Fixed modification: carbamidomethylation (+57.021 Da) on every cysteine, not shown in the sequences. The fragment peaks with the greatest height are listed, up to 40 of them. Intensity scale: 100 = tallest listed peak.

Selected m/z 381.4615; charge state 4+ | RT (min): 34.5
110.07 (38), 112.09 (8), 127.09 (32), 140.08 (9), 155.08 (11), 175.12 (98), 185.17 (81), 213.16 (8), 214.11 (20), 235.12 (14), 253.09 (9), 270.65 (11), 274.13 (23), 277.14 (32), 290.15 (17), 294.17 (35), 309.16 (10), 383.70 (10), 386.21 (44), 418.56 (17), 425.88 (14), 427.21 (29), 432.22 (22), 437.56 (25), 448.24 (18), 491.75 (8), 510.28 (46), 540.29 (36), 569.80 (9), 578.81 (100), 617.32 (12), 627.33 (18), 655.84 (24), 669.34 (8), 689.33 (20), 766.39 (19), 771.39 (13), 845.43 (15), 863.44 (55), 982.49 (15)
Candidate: VIGPHRPPELHDR [secure, 99%]
Modified residues: none | Chemical formula: C67H107N23O18 | Precursor error: +0.3 ppm | Matched intensity: 87% | Cleavages seen: 11 of 12 | Organism: Homo sapiens | Precursor neutral mass: 1521.817 Da
Annotation: y1 = 175.12, y2 = 290.15, y3 = 427.21, y3++ = 214.11, y4 = 540.29, y4++ = 270.65, y5 = 669.34, y6 = 766.39, y6++ = 383.70, y7 = 863.44, y7++ = 432.22, y8++ = 510.28, y9++ = 578.81, y9+++ = 386.21, y10++ = 627.33, y10+++ = 418.56, y11++ = 655.84, y11+++ = 437.56, b2 = 213.16, y7-H2O = 845.43, y9-H2O++ = 569.80, a2 = 185.17, internal GP-CO = 127.09, internal GP = 155.08, internal PH = 235.12, internal HD = 253.09, internal HR = 294.17, internal GPHR = 448.24, internal PPELHD = 689.33, immonium H = 110.07, immonium R-NH3 = 112.09

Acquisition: Sample organism: Homo sapiens. The fragments were produced by HCD.